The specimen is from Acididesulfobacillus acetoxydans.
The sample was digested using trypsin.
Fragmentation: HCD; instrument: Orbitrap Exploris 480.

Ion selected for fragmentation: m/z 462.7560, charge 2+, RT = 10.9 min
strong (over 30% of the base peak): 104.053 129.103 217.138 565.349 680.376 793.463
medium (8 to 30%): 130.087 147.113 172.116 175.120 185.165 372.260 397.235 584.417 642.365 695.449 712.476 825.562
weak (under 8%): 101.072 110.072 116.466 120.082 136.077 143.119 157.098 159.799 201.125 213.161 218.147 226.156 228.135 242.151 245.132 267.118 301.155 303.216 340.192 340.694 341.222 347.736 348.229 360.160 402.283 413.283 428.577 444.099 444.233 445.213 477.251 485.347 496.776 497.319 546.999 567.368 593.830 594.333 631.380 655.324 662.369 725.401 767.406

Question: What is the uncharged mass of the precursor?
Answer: Taking the proton mass 1.00728 off the m/z and then multiplying by 2 gives 923.497 Da.

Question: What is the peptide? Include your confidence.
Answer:
1. MLDYVKR	99%

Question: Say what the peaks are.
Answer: 175.120 y_1, 303.216 y_2, 402.283 y_3, 565.349 y_4, 680.376 y_5, 340.694 y_5 2+, 793.463 y_6, 397.235 y_6 2+, 245.132 b_2, 360.160 b_3, 662.369 y_5-H2O, 217.138 a_2, 104.053 M immonium, 136.077 Y immonium
Likely also present: VLQVLPKK/2 at m/z 462.82, with 147.113 y_1, 213.161 b_2, 341.222 b_3, 372.260 y_3, 485.347 y_4, 584.417 y_5, 712.476 y_6, 825.562 y_7